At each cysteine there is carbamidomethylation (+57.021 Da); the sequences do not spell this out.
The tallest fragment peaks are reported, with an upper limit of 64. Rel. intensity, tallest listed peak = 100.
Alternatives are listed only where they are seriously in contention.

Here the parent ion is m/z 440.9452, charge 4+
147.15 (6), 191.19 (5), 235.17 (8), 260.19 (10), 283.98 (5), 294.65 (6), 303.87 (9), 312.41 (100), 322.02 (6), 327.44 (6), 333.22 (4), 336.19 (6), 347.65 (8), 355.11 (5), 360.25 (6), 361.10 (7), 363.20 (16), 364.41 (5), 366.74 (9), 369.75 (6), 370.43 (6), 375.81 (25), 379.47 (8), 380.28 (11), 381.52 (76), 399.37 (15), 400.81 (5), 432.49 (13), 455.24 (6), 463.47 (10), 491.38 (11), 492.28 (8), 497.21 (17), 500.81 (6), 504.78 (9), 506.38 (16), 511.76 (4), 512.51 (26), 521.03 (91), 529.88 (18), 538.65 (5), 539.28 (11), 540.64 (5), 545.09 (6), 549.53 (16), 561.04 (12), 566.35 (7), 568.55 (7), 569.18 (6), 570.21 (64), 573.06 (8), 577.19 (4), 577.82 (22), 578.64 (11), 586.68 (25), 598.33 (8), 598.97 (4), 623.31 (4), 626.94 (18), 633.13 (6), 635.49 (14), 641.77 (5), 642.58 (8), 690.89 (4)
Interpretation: RRHS(+79.97)YENDGGQPHK - high
Modified residues: phosphorylation on S4
Formula: C69H106N27O26P
Precursor error: -1.3 ppm
Share of listed intensity explained: 58%
Backbone bonds with an ion: 8 of 13
Protein's organism: Mus musculus
Stretches of unproven order: R1-S4, E6-N7, P12-H13
Fragment ions: 147.15 y1, 381.52 y3, 566.35 y5, 623.31 y6, 312.41 y6^2+, 369.75 y7^2+, 491.38 y9^2+, 573.06 y10^2+, 512.51 b7^2+, 570.21 b8^2+, 380.28 b8^3+, 399.37 b9^3+, 626.94 b10^2+, 363.20 y3-18, 260.19 b4-98^2+, 463.47 b7-98^2+, 521.03 b8-98^2+, 549.53 b9-98^2+, 577.82 b10-98^2+, 641.77 b11-98^2+

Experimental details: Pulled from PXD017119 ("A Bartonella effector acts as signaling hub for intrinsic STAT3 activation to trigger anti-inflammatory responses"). Sample origin: Mus musculus. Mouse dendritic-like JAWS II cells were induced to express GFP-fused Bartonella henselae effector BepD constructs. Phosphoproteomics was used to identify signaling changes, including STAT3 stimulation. Conditions of this sample: strain: JAWS II; extract: TiO2 phosphopeptide enrichment. Mass spectrometer used: LTQ Orbitrap Elite. The fragment scans are low resolution (about ±0.5 m/z).